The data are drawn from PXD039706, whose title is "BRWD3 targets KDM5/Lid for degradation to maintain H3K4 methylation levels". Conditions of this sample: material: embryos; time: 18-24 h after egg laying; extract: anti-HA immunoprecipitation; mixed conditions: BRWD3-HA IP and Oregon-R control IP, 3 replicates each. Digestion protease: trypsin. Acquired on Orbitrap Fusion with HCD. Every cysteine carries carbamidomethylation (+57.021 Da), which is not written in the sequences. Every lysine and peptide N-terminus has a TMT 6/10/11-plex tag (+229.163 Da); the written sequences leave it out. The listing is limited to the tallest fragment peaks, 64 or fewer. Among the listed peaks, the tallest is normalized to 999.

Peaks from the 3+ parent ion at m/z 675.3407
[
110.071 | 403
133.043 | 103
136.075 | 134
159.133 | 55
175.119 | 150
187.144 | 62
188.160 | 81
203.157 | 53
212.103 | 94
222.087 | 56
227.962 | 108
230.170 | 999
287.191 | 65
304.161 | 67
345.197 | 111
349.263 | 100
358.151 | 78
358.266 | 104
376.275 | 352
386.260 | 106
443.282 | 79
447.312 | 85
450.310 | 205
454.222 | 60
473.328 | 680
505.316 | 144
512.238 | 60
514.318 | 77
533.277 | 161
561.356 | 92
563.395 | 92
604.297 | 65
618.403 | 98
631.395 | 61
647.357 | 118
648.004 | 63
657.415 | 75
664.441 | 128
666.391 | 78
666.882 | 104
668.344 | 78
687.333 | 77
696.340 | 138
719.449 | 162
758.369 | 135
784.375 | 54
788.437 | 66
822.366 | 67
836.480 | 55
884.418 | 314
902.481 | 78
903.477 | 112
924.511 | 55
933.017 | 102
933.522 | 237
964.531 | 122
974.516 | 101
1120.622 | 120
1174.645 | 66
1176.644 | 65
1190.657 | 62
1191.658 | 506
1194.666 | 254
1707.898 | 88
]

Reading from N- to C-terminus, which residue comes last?
Lysine [K].

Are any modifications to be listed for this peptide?
Yes: oxidation on M4.

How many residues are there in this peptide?
13 residues.

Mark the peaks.
230.17 (cleaved tag) | 110.07 (imm. H) | 376.28 (y(1)+) | 719.45 (y(4)+) | 505.32 (y(2)+) | 758.37 (b(5)-CH4SO+) | 345.20 (b(1)+) | 358.27 (y(1)-H2O+) | 133.04 (imm. C(cam)) | 618.40 (y(3)+) | 687.33 (b(4)-CH4SO+) | 822.37 (b(5)+) | 604.30 (b(3)+)

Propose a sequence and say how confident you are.
DQMM[Oxidation]AVCSHTIEK
Confidence: highly likely, 90%
Other possibilities: DQM[Oxidation]MAVCSHTIEK (less likely, 5%)
Positional isomers that this scan does not fully resolve.

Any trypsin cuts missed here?
Count: 0.

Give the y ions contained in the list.
y1, y2, y3 and y4.

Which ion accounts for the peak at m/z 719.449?
m/z 719.449: y(4)+, the last 4 residues (TIEK), charge 1+.

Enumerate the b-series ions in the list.
b1, b3 and b5.